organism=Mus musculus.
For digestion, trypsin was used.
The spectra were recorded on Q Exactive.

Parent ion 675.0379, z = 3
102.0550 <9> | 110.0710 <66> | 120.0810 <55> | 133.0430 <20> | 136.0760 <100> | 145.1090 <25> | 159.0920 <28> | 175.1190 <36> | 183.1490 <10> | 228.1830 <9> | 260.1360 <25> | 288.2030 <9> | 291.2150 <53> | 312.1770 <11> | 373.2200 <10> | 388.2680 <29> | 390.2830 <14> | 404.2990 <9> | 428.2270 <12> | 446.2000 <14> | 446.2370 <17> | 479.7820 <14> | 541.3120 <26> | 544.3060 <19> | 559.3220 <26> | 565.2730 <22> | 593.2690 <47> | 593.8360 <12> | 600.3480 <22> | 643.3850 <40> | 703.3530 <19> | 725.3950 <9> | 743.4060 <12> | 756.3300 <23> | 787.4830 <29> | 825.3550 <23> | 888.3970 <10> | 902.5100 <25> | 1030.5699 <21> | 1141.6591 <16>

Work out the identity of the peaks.
* 175.1190 = y1 +R
* 288.2030 = y2 +L
* 787.4830 = y6
* 902.5100 = y7 +N[Deamidated]
* 1030.5699 = y8 +Q
* 260.1360 = b1 +[iTRAQ4plex]-D
* 446.2370 = b3 +VS
* 559.3220 = b4 +L
* 743.4060 = b6 +PS
* 428.2270 = b3-H2O
* 541.3120 = b4-H2O
* 725.3950 = b6-H2O
* 110.0710 = imm(H)
* 159.0920 = imm(W)
* 145.1090 = intact tag

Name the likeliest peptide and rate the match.
1. [iTRAQ4plex]-DVSLPSLHQN[Deamidated]SLWLLR, 0.99

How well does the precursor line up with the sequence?
Calculation gives m/z 675.0413, hence an error of -5.0 ppm.

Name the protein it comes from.
UDP-glucuronosyltransferase 1A6 (Ugt1a6, Q64435), residues 240 to 255 (not unique: other genes encoding it, 2).